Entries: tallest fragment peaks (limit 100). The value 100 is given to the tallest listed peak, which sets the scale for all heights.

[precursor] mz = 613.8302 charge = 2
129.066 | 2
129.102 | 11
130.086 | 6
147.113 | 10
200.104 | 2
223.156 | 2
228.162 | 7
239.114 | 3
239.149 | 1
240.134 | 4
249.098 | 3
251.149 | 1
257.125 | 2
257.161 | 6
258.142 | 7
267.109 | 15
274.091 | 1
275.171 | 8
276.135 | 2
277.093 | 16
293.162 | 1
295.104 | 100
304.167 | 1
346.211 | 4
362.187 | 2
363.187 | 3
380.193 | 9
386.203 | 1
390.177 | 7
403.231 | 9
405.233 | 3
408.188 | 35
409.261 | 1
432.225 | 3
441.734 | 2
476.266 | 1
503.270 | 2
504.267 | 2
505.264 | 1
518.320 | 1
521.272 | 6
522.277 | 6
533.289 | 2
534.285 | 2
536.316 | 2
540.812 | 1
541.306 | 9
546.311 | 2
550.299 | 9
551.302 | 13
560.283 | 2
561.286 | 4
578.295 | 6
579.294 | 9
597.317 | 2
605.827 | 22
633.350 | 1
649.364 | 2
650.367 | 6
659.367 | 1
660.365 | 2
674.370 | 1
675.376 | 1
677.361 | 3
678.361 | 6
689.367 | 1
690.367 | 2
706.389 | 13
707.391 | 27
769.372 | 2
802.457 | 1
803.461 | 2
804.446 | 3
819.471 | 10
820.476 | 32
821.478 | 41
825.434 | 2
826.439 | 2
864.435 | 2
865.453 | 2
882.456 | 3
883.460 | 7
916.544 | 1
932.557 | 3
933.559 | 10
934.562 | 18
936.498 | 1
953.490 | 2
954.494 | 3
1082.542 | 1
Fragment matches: internal GA (129.066), y1-H2O (129.102), y1-NH3 (130.086), y1 (147.113), internal AQ (200.104), internal HI-CO (223.156), internal HI (251.149), internal GAQ (257.125), y2-H2O (257.161), y2-NH3 (258.142), a2 (267.109), y2 (275.171), internal FGA (276.135), b2-H2O (277.093), b2 (295.104), internal GVF (304.167), y3 (346.211), a3 (380.193), y4-NH3 (386.203), b3-H2O (390.177), y4 (403.231), b3 (408.188), b8-H2O++ (432.225), b4 (521.272), y5 (550.299), b5-H2O (560.283), b5 (578.295), y6 (649.364), b6 (677.361), y7-NH3 (689.367), y7 (706.389), y8 (819.471), y9 (932.557)
Peptide call: [Formyl]-EHIIGVFGAQK
Assignment confidence: 0.85
Modifications: formylation on the N-terminus
Monoisotopic mass: 1225.6455 Da
Source protein: Jacalin-type lectin domain-containing protein (A0A3Q2GVZ5)

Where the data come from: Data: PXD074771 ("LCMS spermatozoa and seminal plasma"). In terms of species, the sample is from Equus caballus. Protein cleavage by trypsin. Acquired on Q Exactive HF with HCD.